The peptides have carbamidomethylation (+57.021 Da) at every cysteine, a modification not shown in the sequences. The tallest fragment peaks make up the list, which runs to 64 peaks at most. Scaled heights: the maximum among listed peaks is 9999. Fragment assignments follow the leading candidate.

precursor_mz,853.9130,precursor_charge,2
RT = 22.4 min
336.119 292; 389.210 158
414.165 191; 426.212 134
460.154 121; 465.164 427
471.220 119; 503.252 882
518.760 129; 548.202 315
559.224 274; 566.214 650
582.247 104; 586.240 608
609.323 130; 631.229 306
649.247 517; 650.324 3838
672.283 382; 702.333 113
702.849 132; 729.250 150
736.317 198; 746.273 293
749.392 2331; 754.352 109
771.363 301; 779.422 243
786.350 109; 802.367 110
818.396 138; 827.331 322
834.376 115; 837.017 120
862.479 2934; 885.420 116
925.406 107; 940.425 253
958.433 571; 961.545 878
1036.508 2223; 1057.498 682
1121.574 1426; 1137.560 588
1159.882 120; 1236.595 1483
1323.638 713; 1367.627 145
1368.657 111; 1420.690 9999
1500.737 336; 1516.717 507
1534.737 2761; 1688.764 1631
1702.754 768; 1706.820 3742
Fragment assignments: 389.210: y3, 414.165: int NPSD, 471.220: b5, 503.252: y4, 586.240: b6, 650.324: y5, 702.333: y12-NH3++, 729.250: b7-NH3, 746.273: b7, 749.392: y6, 818.396: y14++, 827.331: b8-H2O, 862.479: y7, 940.425: b9-H2O, 958.433: b9, 961.545: y8, 1057.498: b10, 1121.574: y9, 1236.595: y10, 1323.638: y11, 1420.690: y12, 1516.717: y13-H2O, 1534.737: y13, 1706.820: precursor
Top hit: ATNPSDCVLVFNDVR (99%)
Molecular formula: C72H115N21O25S | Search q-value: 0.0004 | From protein: Elicitin (ELI025, A0A0E4BYN6) | Residues: 85-99 | Neutral mass: 1705.811 Da | Order not fixed by the main ion series: D13-R15

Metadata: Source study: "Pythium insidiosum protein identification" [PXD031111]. This one is from Pythium sp. PV So7. Recorded for this sample: strain: Pi-S; material: cell-free culture filtrate; medium: Sabouraud dextrose broth; time: 7 days; treatment: 37 °C (body temperature). Proteolysis: trypsin. Which instrument? Bruker Daltonics micrOTOF series.